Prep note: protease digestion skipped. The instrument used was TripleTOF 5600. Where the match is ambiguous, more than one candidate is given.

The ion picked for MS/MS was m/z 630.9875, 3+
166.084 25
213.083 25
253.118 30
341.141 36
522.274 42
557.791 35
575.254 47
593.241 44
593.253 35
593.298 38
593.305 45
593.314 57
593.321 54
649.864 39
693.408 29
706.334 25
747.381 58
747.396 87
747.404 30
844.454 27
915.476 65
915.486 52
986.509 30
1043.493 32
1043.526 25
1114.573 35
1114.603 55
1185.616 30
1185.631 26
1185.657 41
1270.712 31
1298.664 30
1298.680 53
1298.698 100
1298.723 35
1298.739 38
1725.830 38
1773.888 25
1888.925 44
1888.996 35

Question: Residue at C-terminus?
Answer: Phenylalanine, written F.

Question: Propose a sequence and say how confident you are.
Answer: RPGPGAGPGPAAGAALPDQSF (99%)

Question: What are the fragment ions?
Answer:
166.084,y1
253.118,y2
593.253,y5
706.334,y6
593.314,b7
747.396,b9
844.454,b10
915.476,b11
986.509,b12
1043.526,b13
522.274,b13++
1114.573,b14
557.791,b14++
1185.616,b15
1298.698,b16
649.864,b16++
575.254,y5-H2O
747.381,b18-NH3++

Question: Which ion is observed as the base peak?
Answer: Ion: b16. m/z: 1298.698. Corresponds to the first 16 residues (RPGPGAGPGPAAGAAL), charge 1+.

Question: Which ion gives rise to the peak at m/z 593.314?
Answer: The peak at m/z 593.314 comes from b7, that is, the first 7 residues (RPGPGAG), charge 1+.